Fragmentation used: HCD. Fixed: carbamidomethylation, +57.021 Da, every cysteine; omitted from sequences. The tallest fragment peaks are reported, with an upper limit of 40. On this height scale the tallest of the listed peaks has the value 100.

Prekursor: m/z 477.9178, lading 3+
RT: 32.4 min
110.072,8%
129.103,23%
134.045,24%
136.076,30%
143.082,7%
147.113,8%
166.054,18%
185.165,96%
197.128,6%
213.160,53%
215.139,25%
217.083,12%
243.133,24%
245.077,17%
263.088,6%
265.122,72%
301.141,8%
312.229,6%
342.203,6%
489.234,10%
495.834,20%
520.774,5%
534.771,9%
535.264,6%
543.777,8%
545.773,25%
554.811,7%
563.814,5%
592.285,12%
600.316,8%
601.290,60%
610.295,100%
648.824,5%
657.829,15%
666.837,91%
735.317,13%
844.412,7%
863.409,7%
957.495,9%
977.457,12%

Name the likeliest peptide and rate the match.
#1 VLELNKKQESED (secure)

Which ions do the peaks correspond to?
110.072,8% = ?
129.103,23% = ?
134.045,24% = y1+
136.076,30% = ?
143.082,7% = ?
147.113,8% = ?
166.054,18% = ?
185.165,96% = a2+
197.128,6% = ?
213.160,53% = b2+
215.139,25% = internal LE-CO
217.083,12% = internal ES
243.133,24% = internal LE
245.077,17% = y2-H2O+
263.088,6% = y2+
265.122,72% = ?
301.141,8% = ?
312.229,6% = ?
342.203,6% = b3+
489.234,10% = y8++
495.834,20% = ?
520.774,5% = ?
534.771,9% = ?
535.264,6% = ?
543.777,8% = ?
545.773,25% = y9++
554.811,7% = ?
563.814,5% = ?
592.285,12% = ?
600.316,8% = ?
601.290,60% = y10-H2O++
610.295,100% = y10++
648.824,5% = ?
657.829,15% = y11-H2O++
666.837,91% = y11++
735.317,13% = y6+
844.412,7% = ?
863.409,7% = y7+
957.495,9% = ?
977.457,12% = y8+

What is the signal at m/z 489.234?
m/z 489.234 is assigned as y8++, that is, the last 8 residues (NKKQESED), charge 2+.